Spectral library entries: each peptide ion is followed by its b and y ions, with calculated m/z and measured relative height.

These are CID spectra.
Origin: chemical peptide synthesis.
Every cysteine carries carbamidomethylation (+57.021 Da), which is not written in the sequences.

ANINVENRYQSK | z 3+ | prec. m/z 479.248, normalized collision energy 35
186.087 120 b2
299.171 40 b3
398.209 70 y6 2+
456.238 40 b8 2+
462.730 240 y7 2+
512.283 430 b5
569.286 659 y9 2+
625.828 999 y10 2+
682.849 110 y11 2+

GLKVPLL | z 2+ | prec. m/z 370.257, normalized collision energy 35
132.102 280 y1
171.113 120 b2
245.186 20 y2
248.168 10 b5 2+
299.208 20 b3
304.710 100 b6 2+
342.239 120 y3
398.276 100 b4
441.307 60 y4
495.329 40 b5
569.402 430 y5
608.413 999 b6

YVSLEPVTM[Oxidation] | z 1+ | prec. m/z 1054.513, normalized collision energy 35
463.255 999 b4
592.298 100 b5
689.350 30 b6
705.349 50 y6
788.419 240 b7
792.381 150 y7
889.467 260 b8
891.449 40 y8

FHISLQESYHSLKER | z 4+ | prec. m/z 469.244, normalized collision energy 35
175.119 20 y1
243.129 20 b4 2+
257.149 10 y6 3+
285.135 250 b2
299.671 60 b5 2+
340.514 90 y8 3+
363.700 150 b6 2+
383.528 30 y9 3+
385.219 60 y6 2+
398.219 50 b3
414.868 90 b10 3+
426.214 100 y10 3+
428.222 50 b7 2+
432.257 70 y3
463.909 10 y11 3+
485.251 130 b4
492.920 30 y12 3+
510.267 559 y8 2+
530.614 250 y13 3+
545.341 10 y4
553.269 20 b9 2+
567.286 50 b14 3+
574.788 999 y9 2+
576.301 50 y14 3+
598.335 260 b5
621.799 140 b10 2+
632.373 40 y5
638.818 170 y10 2+
695.360 20 y11 2+
726.393 70 b6
738.876 20 y12 2+
855.436 10 b7

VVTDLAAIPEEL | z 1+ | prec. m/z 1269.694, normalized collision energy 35
487.240 30 y4
599.340 20 b6
600.324 30 y5
670.377 210 b7
671.361 30 y6
783.461 999 b8
1138.599 80 b11

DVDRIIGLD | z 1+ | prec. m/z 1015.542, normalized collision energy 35
486.231 90 b4
599.315 60 b5
686.420 589 y6
712.399 60 b6
769.420 100 b7
801.446 50 y7
882.504 689 b8
900.515 999 y8

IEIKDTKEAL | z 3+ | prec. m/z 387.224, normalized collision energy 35
132.102 20 y1
242.660 30 b4 2+
243.134 160 b2
300.174 20 b5 2+
402.727 50 y7 2+
459.269 999 y8 2+
514.785 649 b9 2+
523.790 659 y9 2+
561.324 30 y5
676.351 50 y6